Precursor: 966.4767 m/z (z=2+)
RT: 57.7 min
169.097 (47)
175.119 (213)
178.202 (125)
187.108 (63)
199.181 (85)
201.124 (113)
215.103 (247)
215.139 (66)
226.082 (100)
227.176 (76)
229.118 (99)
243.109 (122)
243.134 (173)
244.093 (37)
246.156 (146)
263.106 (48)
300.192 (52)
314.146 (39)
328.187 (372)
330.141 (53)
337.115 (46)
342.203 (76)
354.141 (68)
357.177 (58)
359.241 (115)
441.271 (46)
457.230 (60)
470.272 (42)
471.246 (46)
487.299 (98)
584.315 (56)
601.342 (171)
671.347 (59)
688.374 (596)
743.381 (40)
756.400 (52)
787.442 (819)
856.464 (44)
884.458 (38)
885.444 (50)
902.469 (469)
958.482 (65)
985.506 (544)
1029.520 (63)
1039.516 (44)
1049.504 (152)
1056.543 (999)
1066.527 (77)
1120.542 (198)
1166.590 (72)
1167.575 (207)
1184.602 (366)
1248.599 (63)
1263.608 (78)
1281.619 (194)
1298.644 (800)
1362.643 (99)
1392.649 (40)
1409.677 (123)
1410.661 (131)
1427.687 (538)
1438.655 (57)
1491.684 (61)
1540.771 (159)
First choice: VDILENQAM[Oxidation]DVSNQLAR
Confidence: confident, 99%
Lower-ranked matches: none close
Modified residues: oxidation on M9; Monoisotopic mass: 1930.9418 Da; Precursor error: -1.5 ppm; Explained intensity: 84%; Bond coverage: 15 of 16
Identified fragments:
175.12	y1
246.16	y2
359.24	y3
487.30	y4
601.34	y5
688.37	y6
787.44	y7
902.47	y8
1049.50	y9
1120.54	y10
1248.60	y11
1362.64	y12
1491.68	y13
215.10	b2
328.19	b3
441.27	b4
470.27	y4-NH3
584.32	y5-NH3
671.35	y6-NH3
884.46	y8-H2O
885.44	y8-NH3
985.51	y9-CH4SO
1056.54	y10-CH4SO
1184.60	y11-CH4SO
1298.64	y12-CH4SO
1427.69	y13-CH4SO
1540.77	y14-CH4SO
187.11	a2
300.19	a3
199.18	int. IL-CO
201.12	int. DI-CO
215.14	int. LE-CO
226.08	int. EN-H2O
227.18	int. IL
229.12	int. DI
243.11	int. NQ
243.13	int. LE
244.09	int. EN
314.15	int. NQA
330.14	int. SNQ
342.20	int. DIL
357.18	int. LEN
471.25	int. DILE

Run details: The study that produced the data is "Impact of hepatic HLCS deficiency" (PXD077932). Sample organism: Mus musculus. Sample conditions: run type: fraction series; material: liver; genotype: Hlcs floxed; time: 24 h fasted; tmt mix: eGFP-injected control and iCre-injected Hlcs liver knockout; fraction: 7. Protease used: trypsin. The instrument in this experiment was Orbitrap Fusion Lumos; ions were fragmented by HCD.